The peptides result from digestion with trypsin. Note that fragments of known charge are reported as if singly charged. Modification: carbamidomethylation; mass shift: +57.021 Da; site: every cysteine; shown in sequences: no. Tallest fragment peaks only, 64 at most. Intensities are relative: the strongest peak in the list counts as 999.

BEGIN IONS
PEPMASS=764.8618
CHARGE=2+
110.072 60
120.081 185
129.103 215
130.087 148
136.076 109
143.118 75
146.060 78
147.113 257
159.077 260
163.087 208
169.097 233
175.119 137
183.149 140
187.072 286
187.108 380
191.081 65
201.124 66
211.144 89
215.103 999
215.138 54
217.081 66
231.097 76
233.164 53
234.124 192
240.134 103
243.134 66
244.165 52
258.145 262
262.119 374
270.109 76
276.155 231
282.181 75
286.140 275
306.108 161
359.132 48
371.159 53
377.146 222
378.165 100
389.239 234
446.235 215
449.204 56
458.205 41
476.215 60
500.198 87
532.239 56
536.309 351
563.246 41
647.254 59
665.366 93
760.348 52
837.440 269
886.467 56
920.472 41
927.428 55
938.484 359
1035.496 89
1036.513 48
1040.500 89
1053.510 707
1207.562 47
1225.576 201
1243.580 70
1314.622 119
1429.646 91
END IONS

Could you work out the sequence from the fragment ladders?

Precursor at m/z 764.8618 and 2+, hence neutral mass 1527.709 Da.

In the y series, reading runs from the C-terminus and begins at water plus a proton (19.018):
y1 147.113: +128.095 = K
y2 276.155: +129.042 = E
y3 389.239: +113.084 = L/I
y4 536.309: +147.070 = F
y(n) 837.440: +301.131 = residues not identified by this step
y(n) 938.484: +101.044 = T
y(n) 1053.510: +115.026 = D
y(n) 1243.580: +190.070 = W(+3.99)
y(n) 1314.622: +71.042 = A
y(n) 1429.646: +115.024 = D
Subtract the last y ion from the whole peptide (MH+): 99.07 = V

Series: b; read from: N-terminus; start: a proton (1.007):
b2 215.103: +214.096 = a mass that would fit D + V
b3 286.140: +71.037 = A
b4 476.215: +190.075 = W(+3.99)

The steps fix VDAW(kyn)DT[gap 301.131]FLEK, where a mass stands for residues that they leave open. L stands for leucine or isoleucine, which have the same mass.

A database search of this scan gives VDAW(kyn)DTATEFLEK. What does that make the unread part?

Gap 301.131 -> ATE (301.127)
Calculated mass 1527.709 Da; observed 1527.709 Da.

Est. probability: 90%
Peak assignments: Imm-F at 120.08 | y1-H2O at 129.10 | y1-NH3 at 130.09 | y1 at 147.11 | internal DA-CO at 159.08 | internal DA at 187.07 | a2 at 187.11 | b2 at 215.10 | internal LE-CO at 215.14 | internal DT at 217.08 | internal TE at 231.10 | internal AW(kyn)-CO at 234.12 | internal LE at 243.13 | a3 at 258.15 | internal AW(kyn) at 262.12 | y2 at 276.16 | b3 at 286.14 | internal W(kyn)D at 306.11 | internal DAW(kyn) at 377.15 | internal TEF at 378.17 | y3 at 389.24 | internal ATEF at 449.20 | b4-H2O at 458.21 | b4 at 476.22 | y4 at 536.31 | y7 at 837.44 | y8-H2O at 920.47 | y8 at 938.48 | y9-H2O at 1035.50 | y9 at 1053.51 | y10-H2O at 1225.58 | y10 at 1243.58 | y11 at 1314.62 | y12 at 1429.65